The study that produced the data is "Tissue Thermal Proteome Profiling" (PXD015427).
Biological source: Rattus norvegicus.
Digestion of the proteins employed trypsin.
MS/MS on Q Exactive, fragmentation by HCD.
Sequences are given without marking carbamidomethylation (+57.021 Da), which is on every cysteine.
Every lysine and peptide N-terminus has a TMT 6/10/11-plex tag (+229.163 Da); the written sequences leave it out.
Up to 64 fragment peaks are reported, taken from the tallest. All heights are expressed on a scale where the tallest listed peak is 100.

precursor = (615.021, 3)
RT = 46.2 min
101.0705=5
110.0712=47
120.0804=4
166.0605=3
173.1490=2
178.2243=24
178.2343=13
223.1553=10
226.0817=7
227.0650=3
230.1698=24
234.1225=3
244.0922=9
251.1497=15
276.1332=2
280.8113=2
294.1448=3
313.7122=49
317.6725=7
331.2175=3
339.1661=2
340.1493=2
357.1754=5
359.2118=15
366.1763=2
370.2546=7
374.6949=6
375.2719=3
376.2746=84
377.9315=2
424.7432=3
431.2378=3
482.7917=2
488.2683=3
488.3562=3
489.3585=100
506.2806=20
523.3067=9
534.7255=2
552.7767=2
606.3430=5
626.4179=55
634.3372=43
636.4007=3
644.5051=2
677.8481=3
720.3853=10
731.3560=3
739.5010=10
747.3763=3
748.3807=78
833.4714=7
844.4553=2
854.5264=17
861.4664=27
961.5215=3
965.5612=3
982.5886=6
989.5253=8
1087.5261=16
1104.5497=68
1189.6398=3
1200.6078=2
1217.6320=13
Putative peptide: EFQNLQDIHLK, 0.99
Mods: only the fixed ones | Molecular formula: C78[13C]8H137N19[15N]2O23 | Theoretical neutral mass: 1842.0405 Da | Share of listed intensity explained: 87% | Cleavages seen: 10 of 10
Identified fragments: 101.0705 [Q immonium], 110.0712 [H immonium], 120.0804 [F immonium], 223.1553 [int IH-CO], 230.1698 [cleaved tag], 244.0922 [int QD], 251.1497 [int IH], 276.1332 [int FQ], 313.7122 [y3++], 331.2175 [a1], 357.1754 [int LQD], 359.2118 [b1], 366.1763 [int DIH], 370.2546 [y4++], 376.2746 [y1], 482.7917 [y6-H2O++], 488.2683 [b2-H2O], 489.3585 [y2], 506.2806 [b2], 606.3430 [a3], 626.4179 [y3], 634.3372 [b3], 677.8481 [b9++], 720.3853 [a4], 731.3560 [b4-NH3], 739.5010 [y4], 748.3807 [b4], 833.4714 [a5], 854.5264 [y5], 861.4664 [b5], 961.5215 [a6], 965.5612 [y6-NH3], 982.5886 [y6], 989.5253 [b6], 1087.5261 [b7-NH3], 1104.5497 [b7], 1189.6398 [a8], 1200.6078 [b8-NH3], 1217.6320 [b8]